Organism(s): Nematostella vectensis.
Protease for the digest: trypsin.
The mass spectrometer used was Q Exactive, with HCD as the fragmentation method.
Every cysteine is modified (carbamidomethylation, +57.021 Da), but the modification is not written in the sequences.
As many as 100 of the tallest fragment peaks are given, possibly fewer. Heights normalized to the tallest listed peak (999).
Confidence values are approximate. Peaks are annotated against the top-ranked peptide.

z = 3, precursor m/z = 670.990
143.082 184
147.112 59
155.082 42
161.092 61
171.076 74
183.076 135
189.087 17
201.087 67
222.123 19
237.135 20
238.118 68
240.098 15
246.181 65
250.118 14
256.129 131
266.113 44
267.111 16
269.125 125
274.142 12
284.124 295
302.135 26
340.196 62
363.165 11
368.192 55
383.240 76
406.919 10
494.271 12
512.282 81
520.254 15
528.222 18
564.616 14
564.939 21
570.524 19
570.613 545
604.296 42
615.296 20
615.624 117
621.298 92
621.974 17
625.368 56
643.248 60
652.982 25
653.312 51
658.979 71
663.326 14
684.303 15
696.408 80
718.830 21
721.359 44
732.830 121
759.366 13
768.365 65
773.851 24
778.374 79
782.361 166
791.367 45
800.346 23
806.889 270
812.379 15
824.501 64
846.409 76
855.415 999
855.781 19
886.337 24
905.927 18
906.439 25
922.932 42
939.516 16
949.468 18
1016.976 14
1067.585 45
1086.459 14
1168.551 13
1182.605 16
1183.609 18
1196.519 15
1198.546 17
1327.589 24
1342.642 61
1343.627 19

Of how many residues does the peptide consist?
The peptide has 18 residues.

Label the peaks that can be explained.
147.112 (y1); 155.082 (int PG); 161.092 (int ST-28); 171.076 (int ST-18); 183.076 (b2-18); 189.087 (int ST); 201.087 (b2); 237.135 (int HV); 238.118 (int TPG-18); 246.181 (y2); 256.129 (int TPG); 267.111 (int EH); 269.125 (int PGN); 274.142 (a3); 284.124 (b3-18); 302.135 (b3); 340.196 (y6-17^2+); 368.192 (int PGNV); 383.240 (y3); 494.271 (y4-18); 512.282 (y4); 528.222 (int PGNVC); 570.613 (y15^3+); 604.296 (y16^3+); 625.368 (y5); 643.248 (int PGNVCD); 696.408 (y6); 721.359 (y12^2+); 778.374 (y13^2+); 806.889 (y14^2+); 824.501 (y7); 846.409 (y15-18^2+); 855.415 (y15^2+); 939.516 (y8); 1067.585 (y9); 1182.605 (y10); 1183.609 (y10 iso1); 1342.642 (y11)

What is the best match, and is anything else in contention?
1) [+42.0106]-ASTPGNVCDQDKAIEHVK	very strong, 99%